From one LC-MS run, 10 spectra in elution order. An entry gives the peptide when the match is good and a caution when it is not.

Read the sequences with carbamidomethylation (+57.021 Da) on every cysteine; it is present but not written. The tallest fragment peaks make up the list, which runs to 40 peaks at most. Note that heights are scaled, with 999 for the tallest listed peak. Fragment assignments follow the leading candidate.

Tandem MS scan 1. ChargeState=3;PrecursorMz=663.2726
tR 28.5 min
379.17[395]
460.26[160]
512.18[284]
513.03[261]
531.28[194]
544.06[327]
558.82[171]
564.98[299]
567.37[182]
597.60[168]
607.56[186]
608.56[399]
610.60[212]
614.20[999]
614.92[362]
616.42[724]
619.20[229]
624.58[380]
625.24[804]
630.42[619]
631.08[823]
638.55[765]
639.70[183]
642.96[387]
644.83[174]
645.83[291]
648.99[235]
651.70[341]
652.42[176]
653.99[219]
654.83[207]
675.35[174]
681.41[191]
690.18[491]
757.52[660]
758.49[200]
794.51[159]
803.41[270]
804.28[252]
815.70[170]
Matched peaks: 460.26: y(4) | 531.28: y(5) +A | 757.52: y(7) +PE | 544.06: y(10)++ +NQS | 608.56: y(11)++ +E | 690.18: y(12)++ +Y | 616.42: b(11)++ | 815.70: b(15)++ | 512.18: b(6)-H3PO4 | 675.35: b(7)-H3PO4 | 567.37: b(11)-H3PO4++ | 631.08: prec-H3PO4+++ | 758.49: y(7) isotope
Suggested sequence: AAS(ph)DGQYENQSPEATSPR
Chance of being right: 85%
Other contenders: AASDGQYENQS(ph)PEATSPR, probability 5%
These differ only in where the modification sits.
Precursor neutral mass: 1986.796 Da

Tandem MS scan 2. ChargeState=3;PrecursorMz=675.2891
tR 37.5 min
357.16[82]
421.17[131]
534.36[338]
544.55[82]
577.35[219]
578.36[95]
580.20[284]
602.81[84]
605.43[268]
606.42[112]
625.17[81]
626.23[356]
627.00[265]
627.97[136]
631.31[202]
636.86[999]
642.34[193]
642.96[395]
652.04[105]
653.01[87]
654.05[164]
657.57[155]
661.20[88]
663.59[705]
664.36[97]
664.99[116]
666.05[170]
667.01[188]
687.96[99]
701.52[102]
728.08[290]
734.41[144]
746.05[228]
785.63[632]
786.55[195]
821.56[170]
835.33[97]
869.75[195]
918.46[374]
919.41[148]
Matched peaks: 421.17: y(3) +M(ox)VR | 534.36: y(4) +I | 605.43: y(5) +A | 734.41: y(6) +E | 821.56: y(7) +S | 728.08: y(13)++ | 785.63: y(14)++ +D | 918.46: y(16)++ +S(ph)V | 746.05: b(14)++ | 357.16: b(4)-H3PO4 | 636.86: b(12)-H2O++ | 701.52: b(13)-H2O++ | 642.96: prec-H3PO4+++ | 606.42: y(5) isotope
Suggested sequence: STS(ph)VDDTDKSSSEAIM(ox)VR
Chance of being right: 70%
Other contenders: S(ph)TSVDDTDKSSSEAIM(ox)VR, probability 15%; ST(ph)SVDDTDKSSSEAIM(ox)VR, probability 5%
These differ only in where the modification sits.
Precursor neutral mass: 2022.845 Da

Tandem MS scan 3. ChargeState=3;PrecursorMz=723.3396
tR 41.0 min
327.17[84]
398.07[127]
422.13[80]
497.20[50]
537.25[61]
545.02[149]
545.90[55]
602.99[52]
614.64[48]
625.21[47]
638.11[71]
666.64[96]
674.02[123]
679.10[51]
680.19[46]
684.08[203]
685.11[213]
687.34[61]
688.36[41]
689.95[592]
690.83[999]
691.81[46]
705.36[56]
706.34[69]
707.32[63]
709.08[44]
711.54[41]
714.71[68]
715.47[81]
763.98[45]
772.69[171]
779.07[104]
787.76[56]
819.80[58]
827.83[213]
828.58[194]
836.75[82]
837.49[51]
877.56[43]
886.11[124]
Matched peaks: 602.99: y(10)++ | 715.47: y(13)++ +GPA | 886.11: y(16)++ +VQN | 327.17: b(4) | 398.07: b(5) +A | 497.20: b(6) +V | 666.64: y(13)-H3PO4++ | 772.69: y(14)++ or b(16)++ | 836.75: y(15)++ or y(16)-H3PO4++ | 690.83: prec-H3PO4+++
Suggested sequence: (pyro)-QGSAAVQNGPAGHNRDS(ph)VALR
Chance of being right: 90%
Precursor neutral mass: 2166.997 Da

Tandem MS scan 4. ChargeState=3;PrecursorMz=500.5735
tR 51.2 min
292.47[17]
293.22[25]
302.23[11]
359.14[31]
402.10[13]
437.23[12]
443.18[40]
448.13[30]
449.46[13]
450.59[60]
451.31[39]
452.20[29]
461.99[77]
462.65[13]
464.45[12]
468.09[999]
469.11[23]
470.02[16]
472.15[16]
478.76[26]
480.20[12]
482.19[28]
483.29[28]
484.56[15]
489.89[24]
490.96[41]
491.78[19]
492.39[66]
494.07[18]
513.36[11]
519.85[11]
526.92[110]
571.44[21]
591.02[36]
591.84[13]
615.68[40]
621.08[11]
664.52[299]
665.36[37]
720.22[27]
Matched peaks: 359.14: y(3) +PSR | 526.92: y(9)++ | 591.02: y(10)++ +K | 664.52: y(11)++ +F | 448.13: b(4) | 468.09: prec-H3PO4+++
Suggested sequence: ATFKPGFS(ph)PQPSR
Chance of being right: 95%
Precursor neutral mass: 1498.699 Da

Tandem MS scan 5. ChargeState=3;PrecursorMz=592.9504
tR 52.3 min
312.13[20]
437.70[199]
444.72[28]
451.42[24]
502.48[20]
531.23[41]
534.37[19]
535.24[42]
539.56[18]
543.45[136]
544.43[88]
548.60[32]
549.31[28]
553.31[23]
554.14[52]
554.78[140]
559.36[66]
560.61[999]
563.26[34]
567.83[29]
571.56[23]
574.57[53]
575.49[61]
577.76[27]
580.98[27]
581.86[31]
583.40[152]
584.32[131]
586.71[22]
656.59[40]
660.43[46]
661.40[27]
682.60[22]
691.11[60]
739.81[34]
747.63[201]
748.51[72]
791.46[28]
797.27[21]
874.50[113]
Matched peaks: 660.43: y(5) | 791.46: y(6) +M | 656.59: y(10)++ | 559.36: b(9)++ | 691.11: y(11)-H3PO4++ | 747.63: y(12)-H3PO4++ | 444.72: b(8)-H3PO4++ | 560.61: prec-H3PO4+++
Suggested sequence: GKLS(ph)YTQQMEDLKR
Chance of being right: 80%
Other contenders: GKLSYT(ph)QQMEDLKR, probability 20%
These differ only in where the modification sits.
Precursor neutral mass: 1775.829 Da

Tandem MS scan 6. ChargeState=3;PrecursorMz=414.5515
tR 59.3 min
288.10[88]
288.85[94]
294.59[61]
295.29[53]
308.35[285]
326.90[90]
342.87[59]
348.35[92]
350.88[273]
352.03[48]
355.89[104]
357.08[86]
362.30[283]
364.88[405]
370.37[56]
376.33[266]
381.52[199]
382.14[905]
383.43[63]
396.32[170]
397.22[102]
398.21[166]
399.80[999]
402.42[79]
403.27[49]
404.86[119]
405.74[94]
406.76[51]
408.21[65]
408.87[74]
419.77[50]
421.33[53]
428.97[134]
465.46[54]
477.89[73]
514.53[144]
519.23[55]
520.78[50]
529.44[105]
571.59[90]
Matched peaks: 288.10: y(2) +LR | 529.44: y(4) +LQ | 362.30: y(6)++ +PP | 514.53: y(8)++ +HS(ph) | 519.23: b(4) | 477.89: b(8)++ | 398.21: y(3)-H2O | 465.46: y(8)-H3PO4++ | 421.33: b(4)-H3PO4 | 364.88: b(7)-H3PO4++ | 428.97: b(8)-H3PO4++ | 382.14: prec-H3PO4+++
Suggested sequence: TLHS(ph)PPLQLR
Chance of being right: 95%
Precursor neutral mass: 1240.633 Da

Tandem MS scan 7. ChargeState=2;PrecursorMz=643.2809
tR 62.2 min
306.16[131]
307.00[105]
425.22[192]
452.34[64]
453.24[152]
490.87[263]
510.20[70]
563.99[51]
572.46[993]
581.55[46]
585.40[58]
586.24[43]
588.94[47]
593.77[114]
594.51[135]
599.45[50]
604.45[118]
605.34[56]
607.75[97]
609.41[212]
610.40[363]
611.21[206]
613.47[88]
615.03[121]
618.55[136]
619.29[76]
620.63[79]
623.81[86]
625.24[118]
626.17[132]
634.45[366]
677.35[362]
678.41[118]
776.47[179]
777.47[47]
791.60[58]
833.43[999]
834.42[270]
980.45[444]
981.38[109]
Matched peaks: 677.35: y(5) | 776.47: y(6) +V | 833.43: y(7) +G | 980.45: y(8) +F | 490.87: y(8)++ | 572.46: y(9)++ +Y | 607.75: y(10)++ +A | 306.16: b(3) +AAY | 453.24: b(4) +F | 510.20: b(5) +G | 609.41: b(6) +V | 425.22: a(4) | 634.45: prec-H2O++ | 678.41: y(5) isotope | 777.47: y(6) isotope | 981.38: y(8) isotope
Suggested sequence: AAYFGVY(ph)DTAK
Chance of being right: 80%
Other contenders: AAYFGVYDT(ph)AK, probability 20%
These differ only in where the modification sits.
Precursor neutral mass: 1284.547 Da

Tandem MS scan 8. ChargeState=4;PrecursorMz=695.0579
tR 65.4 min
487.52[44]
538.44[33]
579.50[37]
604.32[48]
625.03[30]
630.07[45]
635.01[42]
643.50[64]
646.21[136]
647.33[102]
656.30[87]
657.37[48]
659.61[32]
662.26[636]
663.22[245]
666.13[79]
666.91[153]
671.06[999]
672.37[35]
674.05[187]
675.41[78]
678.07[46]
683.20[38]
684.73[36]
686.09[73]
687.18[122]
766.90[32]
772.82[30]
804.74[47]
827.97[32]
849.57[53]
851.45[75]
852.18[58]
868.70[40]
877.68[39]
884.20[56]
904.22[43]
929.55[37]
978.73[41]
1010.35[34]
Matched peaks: 662.26: y(11)++ | 674.05: y(18)+++ | 643.50: b(13)-H3PO4++ | 929.55: b(19)-H3PO4++ | 671.06: prec-H3PO4++++
Suggested sequence: KAS(ph)TGPHPDAPEDAGADEEWVFDKK
Chance of being right: 60%
Other contenders: KAST(ph)GPHPDAPEDAGADEEWVFDKK, probability 25%
These differ only in where the modification sits.
Precursor neutral mass: 2776.202 Da

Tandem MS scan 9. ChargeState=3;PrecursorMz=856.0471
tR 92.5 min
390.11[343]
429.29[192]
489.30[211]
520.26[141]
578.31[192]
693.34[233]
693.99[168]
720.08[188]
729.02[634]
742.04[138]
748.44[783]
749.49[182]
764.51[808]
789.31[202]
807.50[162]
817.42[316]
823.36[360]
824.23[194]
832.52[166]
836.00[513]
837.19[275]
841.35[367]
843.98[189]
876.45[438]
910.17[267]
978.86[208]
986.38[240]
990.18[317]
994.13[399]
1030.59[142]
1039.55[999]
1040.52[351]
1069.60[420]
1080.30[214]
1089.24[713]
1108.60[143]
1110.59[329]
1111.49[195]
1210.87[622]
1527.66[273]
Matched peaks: 390.11: y(4) | 489.30: y(5) +V | 748.44: y(7) +CV | 876.45: y(8) +Q | 1039.55: y(9) +Y | 520.26: y(9)++ | 1110.59: y(10) +A | 742.04: y(14)++ | 1069.60: y(19)++ | 429.29: b(4) | 578.31: b(10)++ | 693.34: b(12)++ +DD | 729.02: b(13)++ +A | 1527.66: b(14) +A | 764.51: b(14)++ | 910.17: b(16)++ +YQ | 990.18: b(17)++ +C | 1089.24: b(19)++ +VV | 1210.87: b(22)++ +GGE | 789.31: y(15)-H2O++ | 720.08: b(13)-H2O++ | 1030.59: b(18)-H2O++ | 1108.60: b(20)-H2O++ | 823.36: prec-H3PO4+++ | 749.49: y(7) isotope | 1040.52: y(9) isotope | 1111.49: y(10) isotope
Suggested sequence: TLTISQCS(ph)LADDAAYQCVVGGEK
Chance of being right: 70%
Other contenders: TLTIS(ph)QCSLADDAAYQCVVGGEK, probability 15%
These differ only in where the modification sits.
Precursor neutral mass: 2565.119 Da

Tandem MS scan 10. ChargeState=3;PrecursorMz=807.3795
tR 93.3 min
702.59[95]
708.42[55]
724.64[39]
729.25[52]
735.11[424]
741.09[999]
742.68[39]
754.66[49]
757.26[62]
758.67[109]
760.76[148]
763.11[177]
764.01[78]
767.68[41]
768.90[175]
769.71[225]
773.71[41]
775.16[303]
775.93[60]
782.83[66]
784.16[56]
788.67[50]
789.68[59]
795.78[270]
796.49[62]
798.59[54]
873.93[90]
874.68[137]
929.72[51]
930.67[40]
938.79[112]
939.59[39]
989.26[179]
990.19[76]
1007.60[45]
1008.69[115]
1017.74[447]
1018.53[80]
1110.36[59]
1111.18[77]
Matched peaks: 760.76: y(14)++ | 873.93: y(16)++ +NL | 938.79: y(17)++ +E | 989.26: y(18)++ +T | 1017.74: y(19)++ +G | 741.09: y(20)+++ +W | 769.71: y(21)+++ +S | 1008.69: y(19)-H2O++ | 775.16: prec-H3PO4+++
Suggested sequence: LSWGTENLDNVALSSS(ph)PIHSGR
Chance of being right: 50%
Other contenders: LSWGTENLDNVALSSSPIHS(ph)GR, probability 20%; LSWGTENLDNVALSS(ph)SPIHSGR, probability 10%; LSWGTENLDNVALS(ph)SSPIHSGR, probability 10%
These differ only in where the modification sits.
Precursor neutral mass: 2419.117 Da

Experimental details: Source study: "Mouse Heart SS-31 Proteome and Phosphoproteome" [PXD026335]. Taxonomy: Mus musculus. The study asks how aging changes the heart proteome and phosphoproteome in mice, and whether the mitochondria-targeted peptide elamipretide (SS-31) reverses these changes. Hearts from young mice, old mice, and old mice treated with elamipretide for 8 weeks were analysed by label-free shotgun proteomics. Enzyme used for proteolysis: trypsin. Precursor fragmentation: CID. The fragment scans are low resolution (about ±0.5 m/z).